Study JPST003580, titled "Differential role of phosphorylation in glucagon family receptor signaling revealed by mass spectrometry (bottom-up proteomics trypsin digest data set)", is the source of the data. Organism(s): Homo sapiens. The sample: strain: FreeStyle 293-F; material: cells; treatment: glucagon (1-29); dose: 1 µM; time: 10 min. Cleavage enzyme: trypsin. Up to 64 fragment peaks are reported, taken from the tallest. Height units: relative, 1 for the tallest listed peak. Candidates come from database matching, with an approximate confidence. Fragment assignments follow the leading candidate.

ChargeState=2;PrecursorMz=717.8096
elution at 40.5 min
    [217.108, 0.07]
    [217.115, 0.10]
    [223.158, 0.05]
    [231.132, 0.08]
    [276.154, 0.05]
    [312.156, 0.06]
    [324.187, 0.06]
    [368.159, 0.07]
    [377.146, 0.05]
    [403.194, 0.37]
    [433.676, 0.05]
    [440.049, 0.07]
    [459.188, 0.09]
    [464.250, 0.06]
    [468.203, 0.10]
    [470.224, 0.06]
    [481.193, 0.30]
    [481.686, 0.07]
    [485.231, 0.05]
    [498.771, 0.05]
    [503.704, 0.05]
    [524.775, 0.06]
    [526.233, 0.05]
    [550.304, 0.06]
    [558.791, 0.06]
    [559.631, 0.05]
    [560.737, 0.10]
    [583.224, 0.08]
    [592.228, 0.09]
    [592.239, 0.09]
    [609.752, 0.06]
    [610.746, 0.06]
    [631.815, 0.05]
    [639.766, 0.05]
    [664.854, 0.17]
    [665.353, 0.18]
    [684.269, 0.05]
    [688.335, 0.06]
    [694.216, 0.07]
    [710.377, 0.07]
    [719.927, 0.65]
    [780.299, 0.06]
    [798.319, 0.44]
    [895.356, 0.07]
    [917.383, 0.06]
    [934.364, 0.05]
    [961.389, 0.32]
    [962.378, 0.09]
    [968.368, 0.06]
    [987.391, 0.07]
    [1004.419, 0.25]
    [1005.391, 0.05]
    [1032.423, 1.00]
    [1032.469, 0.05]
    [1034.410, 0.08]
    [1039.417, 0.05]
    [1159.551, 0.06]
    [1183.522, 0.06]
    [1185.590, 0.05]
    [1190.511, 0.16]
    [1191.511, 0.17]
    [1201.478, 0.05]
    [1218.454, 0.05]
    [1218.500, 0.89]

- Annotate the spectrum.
  y2 +PT at 217.12, y3 +W at 403.19, b4 at 468.20, b5 +D at 583.22, b6 +T at 684.27, b7 +N at 798.32, b8 +Y at 961.39, b8++ at 481.19, b9 +A at 1032.42, b10 +W at 1218.50, b10++ at 609.75, b7-H2O at 780.30, b10-NH3 at 1201.48, a2 at 223.16, a9 at 1004.42

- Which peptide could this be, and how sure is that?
  #1 HLC[Carbamidomethyl]GDTNYAWPT	very strong, 99%

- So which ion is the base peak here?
  You are looking at b9 at m/z 1032.423, which corresponds to the first 9 residues (HLCGDTNYA), charge 1+.